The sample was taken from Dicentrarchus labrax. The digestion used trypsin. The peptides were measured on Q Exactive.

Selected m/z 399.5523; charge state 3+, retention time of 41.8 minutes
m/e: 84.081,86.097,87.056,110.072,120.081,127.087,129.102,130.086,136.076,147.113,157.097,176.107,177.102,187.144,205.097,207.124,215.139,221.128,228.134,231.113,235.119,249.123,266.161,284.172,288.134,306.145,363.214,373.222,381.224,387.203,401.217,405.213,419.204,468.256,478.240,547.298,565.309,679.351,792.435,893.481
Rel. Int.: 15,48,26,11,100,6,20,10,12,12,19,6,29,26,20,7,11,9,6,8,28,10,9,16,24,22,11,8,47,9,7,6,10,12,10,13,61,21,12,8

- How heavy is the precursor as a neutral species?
  1195.635 Da, found by subtracting 1.00728 from the m/z and multiplying the difference by 3.

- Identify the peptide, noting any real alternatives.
  VGFTLNPSPHK
Confidence: 99%

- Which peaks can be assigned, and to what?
  y1 147.113
y2 284.172
y3 381.224
y4 468.256
y5 565.309
y6 679.351
y7 792.435
y8 893.481
b2 157.097
b4 405.213
y1-17 130.086
y2-18 266.161
y3-18 363.214
y5-18 547.298
b4-18 387.203
a2 129.102
int. GF-28 177.102
int. TL-28 187.144
int. GF 205.097
int. PH-28 207.124
int. TL 215.139
int. FT-28 221.128
int. LN 228.134
int. FT-18 231.113
int. PH 235.119
int. FT 249.123
int. GFT-18 288.134
int. GFT 306.145
int. PSPH 419.204
imm K-17 84.081
imm L/I 86.097
imm N 87.056
imm H 110.072
imm F 120.081

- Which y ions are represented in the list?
  y1, y2, y3, y4, y5, y6, y7 and y8.

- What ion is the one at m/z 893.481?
  Peak at m/z 893.481, assigned y8: the last 8 residues (TLNPSPHK), charge 1+.

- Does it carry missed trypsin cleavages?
  Missed sites: 0.

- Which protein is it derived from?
  Cytochrome P450 2K1 (A0A8C4HX89), residues 488 to 498; number of other genes with the same peptide: 1.